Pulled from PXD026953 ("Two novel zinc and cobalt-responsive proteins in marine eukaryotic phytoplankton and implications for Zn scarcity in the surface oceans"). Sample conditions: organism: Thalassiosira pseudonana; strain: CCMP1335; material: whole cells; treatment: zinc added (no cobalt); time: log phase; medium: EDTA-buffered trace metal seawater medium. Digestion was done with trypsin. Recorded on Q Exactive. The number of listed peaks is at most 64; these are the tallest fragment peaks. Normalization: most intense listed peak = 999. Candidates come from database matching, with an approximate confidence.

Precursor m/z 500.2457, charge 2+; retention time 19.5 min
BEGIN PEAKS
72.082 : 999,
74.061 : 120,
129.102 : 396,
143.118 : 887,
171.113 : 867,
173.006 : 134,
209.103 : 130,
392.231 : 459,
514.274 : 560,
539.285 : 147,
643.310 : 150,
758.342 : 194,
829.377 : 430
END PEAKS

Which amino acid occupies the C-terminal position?
Arginine, symbol R.

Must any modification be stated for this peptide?
Modifications to report: none.

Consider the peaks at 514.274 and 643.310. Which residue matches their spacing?
Gap 129.036: glutamate (E), residue mass 129.043.

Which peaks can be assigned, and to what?
| m/z | ion |
|---|---|
| 72.082 | immonium V |
| 143.118 | a2 |
| 171.113 | b2 |
| 514.274 | y4 |
| 643.310 | y5 |
| 758.342 | y6 |
| 829.377 | y7 |

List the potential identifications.
VAADEPNQR (very high, 99%)

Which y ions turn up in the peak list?
y4, y5, y6 and y7.

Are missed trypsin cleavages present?
There are none.